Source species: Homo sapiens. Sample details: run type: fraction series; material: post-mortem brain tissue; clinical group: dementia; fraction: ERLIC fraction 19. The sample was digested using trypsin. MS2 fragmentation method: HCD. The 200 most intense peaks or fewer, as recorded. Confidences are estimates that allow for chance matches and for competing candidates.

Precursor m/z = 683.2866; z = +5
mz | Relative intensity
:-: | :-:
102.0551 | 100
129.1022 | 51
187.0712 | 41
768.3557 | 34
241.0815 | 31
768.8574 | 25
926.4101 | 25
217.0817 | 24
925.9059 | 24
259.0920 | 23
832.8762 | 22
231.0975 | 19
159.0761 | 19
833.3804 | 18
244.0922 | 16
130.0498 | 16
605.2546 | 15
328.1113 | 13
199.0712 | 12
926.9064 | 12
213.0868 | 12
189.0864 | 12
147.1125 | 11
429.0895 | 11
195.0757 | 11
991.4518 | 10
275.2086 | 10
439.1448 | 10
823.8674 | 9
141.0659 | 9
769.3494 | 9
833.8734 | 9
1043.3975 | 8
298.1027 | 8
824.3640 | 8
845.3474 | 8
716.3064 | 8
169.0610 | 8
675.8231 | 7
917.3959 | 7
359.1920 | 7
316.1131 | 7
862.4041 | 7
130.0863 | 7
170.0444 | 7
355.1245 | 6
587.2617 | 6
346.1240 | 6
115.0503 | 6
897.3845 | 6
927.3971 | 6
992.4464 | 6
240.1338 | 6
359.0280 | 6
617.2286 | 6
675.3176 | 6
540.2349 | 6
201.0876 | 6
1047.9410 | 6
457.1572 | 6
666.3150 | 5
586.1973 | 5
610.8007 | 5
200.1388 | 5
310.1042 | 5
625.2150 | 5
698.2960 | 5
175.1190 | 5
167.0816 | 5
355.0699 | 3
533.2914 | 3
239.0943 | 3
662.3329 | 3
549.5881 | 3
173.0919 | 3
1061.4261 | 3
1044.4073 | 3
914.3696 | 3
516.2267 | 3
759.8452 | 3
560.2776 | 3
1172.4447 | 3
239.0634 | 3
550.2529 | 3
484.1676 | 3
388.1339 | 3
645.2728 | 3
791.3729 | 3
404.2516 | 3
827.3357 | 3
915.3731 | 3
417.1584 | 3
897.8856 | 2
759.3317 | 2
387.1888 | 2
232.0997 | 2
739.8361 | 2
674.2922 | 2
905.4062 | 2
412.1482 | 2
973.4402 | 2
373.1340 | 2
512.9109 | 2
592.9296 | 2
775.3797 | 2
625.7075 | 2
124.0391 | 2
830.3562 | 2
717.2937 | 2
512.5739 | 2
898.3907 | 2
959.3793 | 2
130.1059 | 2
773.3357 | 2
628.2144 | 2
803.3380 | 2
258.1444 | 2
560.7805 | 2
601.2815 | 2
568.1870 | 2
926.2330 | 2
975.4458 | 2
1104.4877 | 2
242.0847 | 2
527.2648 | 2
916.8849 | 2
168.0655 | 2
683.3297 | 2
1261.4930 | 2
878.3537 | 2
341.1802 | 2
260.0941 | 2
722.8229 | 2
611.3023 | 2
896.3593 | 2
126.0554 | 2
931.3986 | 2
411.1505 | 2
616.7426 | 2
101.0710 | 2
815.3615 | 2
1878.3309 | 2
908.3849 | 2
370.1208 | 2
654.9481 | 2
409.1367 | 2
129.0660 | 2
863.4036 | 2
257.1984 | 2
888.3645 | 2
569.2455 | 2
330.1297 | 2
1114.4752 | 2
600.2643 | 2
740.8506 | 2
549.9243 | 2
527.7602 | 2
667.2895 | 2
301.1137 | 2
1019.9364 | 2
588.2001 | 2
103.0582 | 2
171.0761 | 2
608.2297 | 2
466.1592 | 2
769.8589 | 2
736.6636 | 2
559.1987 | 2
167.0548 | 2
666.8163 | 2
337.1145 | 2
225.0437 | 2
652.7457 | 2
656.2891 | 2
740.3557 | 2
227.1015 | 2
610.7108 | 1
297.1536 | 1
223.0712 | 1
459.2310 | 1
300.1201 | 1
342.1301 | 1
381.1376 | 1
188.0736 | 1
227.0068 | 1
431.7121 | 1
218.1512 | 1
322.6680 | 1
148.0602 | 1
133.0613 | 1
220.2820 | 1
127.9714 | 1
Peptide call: EESEEAKEEEEGGEGEEGEETKEAEEEEKK (99%)
Modifications: none
Error: -0.1 ppm
Bonds covered: 20 of 29
Protein's organism: Homo sapiens
Order not shown by the fragments: E4-K7, E10-E14
Fragment ions: 102.0551 = a(1) | 103.0582 = a(1) isotope | 115.0503 = internal-GG | 129.1022 = y(1)-H2O | 130.0863 = y(1)-NH3 | 130.1059 = y(1)-H2O isotope | 147.1125 = y(1) | 159.0761 = internal-EG-CO | 169.0610 = internal-EG-H2O | 173.0919 = internal-EA-CO | 187.0712 = internal-EG | 188.0736 = internal-EG isotope | 189.0864 = internal-ES-CO | 199.0712 = internal-ES-H2O | 200.1388 = internal-AK | 201.0876 = internal-EA | 217.0817 = internal-ES | 231.0975 = a(2) | 232.0997 = a(2) isotope | 241.0815 = b(2)-H2O | 242.0847 = b(2)-H2O isotope | 244.0922 = internal-EGG | 257.1984 = y(2)-H2O | 258.1444 = y(4)-H2O²⁺ | 259.0920 = b(2) | 260.0941 = b(2) isotope | 275.2086 = y(2) | 298.1027 = internal-EEG-H2O | 301.1137 = internal-GGEG | 316.1131 = internal-EEG | 322.6680 = y(5)-H2O²⁺ | 328.1113 = b(3)-H2O | 330.1297 = internal-EEA | 341.1802 = internal-ETK-H2O | 346.1240 = b(3) | 359.1920 = internal-ETK | 370.1208 = internal-EEE-H2O | 373.1340 = internal-EEGG | 387.1888 = y(6)-H2O²⁺ | 388.1339 = internal-EEE | 404.2516 = y(3) | 417.1584 = internal-SEEA | 431.7121 = y(7)²⁺ | 457.1572 = b(4)-H2O | 512.5739 = y(13)³⁺ | 512.9109 = y(13)³⁺ isotope | 516.2267 = internal-KEEE | 533.2914 = y(4) | 560.2776 = y(9)²⁺ | 560.7805 = y(9)²⁺ isotope | 586.1973 = b(5)-H2O | 610.8007 = y(10)²⁺ | 611.3023 = y(10)²⁺ isotope | 662.3329 = y(5) | 666.3150 = y(11)-H2O²⁺ | 666.8163 = y(11)-H2O²⁺ isotope | 675.3176 = y(11)²⁺ | 675.8231 = y(11)²⁺ isotope | 739.8361 = y(12)²⁺ | 759.8452 = y(13)-NH3²⁺ | 768.3557 = y(13)²⁺ | 768.8574 = y(13)²⁺ isotope | 791.3729 = y(6) | 803.3380 = b(7) | 823.8674 = y(14)-H2O²⁺ | 824.3640 = y(14)-H2O²⁺ isotope | 832.8762 = y(14)²⁺ | 833.3804 = y(14)²⁺ isotope | 862.4041 = y(7) | 863.4036 = y(7) isotope | 897.3845 = y(15)²⁺ | 897.8856 = y(15)²⁺ isotope | 898.3907 = y(15)²⁺ 2nd isotope | 914.3696 = b(8)-H2O | 915.3731 = b(8)-H2O isotope | 917.3959 = y(16)-NH3²⁺ | 925.9059 = y(16)²⁺ | 926.4101 = y(16)²⁺ isotope | 926.9064 = y(16)²⁺ 2nd isotope | 973.4402 = y(8)-H2O | 991.4518 = y(8) | 992.4464 = y(8) isotope | 1043.3975 = b(9)-H2O | 1044.4073 = b(9)-H2O isotope | 1061.4261 = b(9) | 1172.4447 = b(10)-H2O